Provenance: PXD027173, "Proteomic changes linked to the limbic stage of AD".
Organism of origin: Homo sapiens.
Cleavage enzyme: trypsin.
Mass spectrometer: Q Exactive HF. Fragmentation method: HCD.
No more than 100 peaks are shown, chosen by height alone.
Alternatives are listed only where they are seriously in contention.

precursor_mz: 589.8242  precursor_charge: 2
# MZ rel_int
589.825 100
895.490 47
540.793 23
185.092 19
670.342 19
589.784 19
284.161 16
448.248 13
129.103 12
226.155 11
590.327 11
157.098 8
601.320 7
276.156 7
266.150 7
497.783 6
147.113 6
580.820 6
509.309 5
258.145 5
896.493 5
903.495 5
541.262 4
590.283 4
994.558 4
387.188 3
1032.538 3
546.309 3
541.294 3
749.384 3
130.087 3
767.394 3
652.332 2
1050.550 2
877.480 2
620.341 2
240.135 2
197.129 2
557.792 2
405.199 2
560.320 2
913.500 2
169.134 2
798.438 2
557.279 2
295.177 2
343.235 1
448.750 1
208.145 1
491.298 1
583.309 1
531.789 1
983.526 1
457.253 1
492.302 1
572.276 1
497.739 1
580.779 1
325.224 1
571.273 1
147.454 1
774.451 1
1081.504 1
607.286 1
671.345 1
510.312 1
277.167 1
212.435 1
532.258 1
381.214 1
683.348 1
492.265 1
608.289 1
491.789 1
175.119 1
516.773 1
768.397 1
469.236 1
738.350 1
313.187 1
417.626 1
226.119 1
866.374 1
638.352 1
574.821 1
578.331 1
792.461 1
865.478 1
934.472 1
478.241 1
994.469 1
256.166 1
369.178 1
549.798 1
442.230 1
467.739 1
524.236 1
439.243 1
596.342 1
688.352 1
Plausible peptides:
1. SPVEGLGRAHR (confidence 0.90)
PTMs: none
Theoretical neutral mass: 1177.6316 Da
Mass error: +1.9 ppm
Share of listed intensity explained: 55%
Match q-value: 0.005
Protein match: U5 small nuclear ribonucleoprotein TSSC4 (TSSC4, Q9Y5U2)
Species: Homo sapiens
Assignments: 175.119 (y1), 596.342 (y5), 895.490 (y8), 448.248 (y8(2+)), 994.558 (y9), 497.783 (y9(2+)), 546.309 (y10(2+)), 185.092 (b2), 284.161 (b3), 583.309 (b6), 877.480 (y8-18), 439.243 (y8-18(2+)), 266.150 (b3-18), 157.098 (a2), 256.166 (a3), 580.820 (precursor-18(2+)), 589.825 (precursor(2+)), 169.134 (int. PV-28), 197.129 (int. PV), 448.750 (y8(2+) iso1), 590.327 (precursor(2+) iso1), 896.493 (y8 iso1)